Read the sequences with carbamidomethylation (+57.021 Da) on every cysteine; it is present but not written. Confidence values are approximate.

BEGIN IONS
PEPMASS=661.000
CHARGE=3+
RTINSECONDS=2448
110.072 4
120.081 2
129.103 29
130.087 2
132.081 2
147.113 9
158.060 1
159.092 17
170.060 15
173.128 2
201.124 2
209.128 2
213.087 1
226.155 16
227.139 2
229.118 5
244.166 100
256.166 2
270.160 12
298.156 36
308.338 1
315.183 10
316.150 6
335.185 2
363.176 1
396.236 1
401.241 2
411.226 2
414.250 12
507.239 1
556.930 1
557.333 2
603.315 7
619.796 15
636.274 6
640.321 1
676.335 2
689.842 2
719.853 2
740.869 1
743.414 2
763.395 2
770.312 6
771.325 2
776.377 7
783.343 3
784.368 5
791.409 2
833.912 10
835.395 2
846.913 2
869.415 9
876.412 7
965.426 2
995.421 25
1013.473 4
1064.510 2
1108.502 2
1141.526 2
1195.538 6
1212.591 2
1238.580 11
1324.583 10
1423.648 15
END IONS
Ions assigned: 147.113 (y1), 244.166 (y2), 603.315 (y5), 876.412 (y8), 1013.473 (y9), 507.239 (y9(2+)), 1141.526 (y11), 1238.580 (y12), 619.796 (y12(2+)), 676.335 (y13(2+)), 719.853 (y14(2+)), 784.368 (y15(2+)), 833.912 (y16(2+)), 315.183 (b2), 414.250 (b3), 743.414 (b6), 689.842 (b13(2+)), 869.415 (b16(2+)), 129.103 (y1-H2O), 130.087 (y1-NH3), 226.155 (y2-H2O), 227.139 (y2-NH3), 298.156 (b2-NH3), 396.236 (b3-H2O), 173.128 (internal-SL-CO), 201.124 (internal-SL), 213.087 (internal-PD), 229.118 (internal-VE), 316.150 (internal-VES), 363.176 (internal-PGAH), 110.072 (Imm-H), 120.081 (Imm-F), 159.092 (Imm-W)
Rank 1: WKVESLPGAHGTDFPDPK (0.99)
PTMs: none | Molecular formula: C91H133N23O27 | Calculated monoisotopic mass: 1979.9741 Da | Bond coverage: 11 of 17 | Taxon: Homo sapiens | Residues the ladder does not order: W1-K2, G8-A9, G11-D13, F14-D16

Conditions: The origin of the sample is Homo sapiens. The proteins underwent trypsin digestion. The spectra were recorded with HCD fragmentation.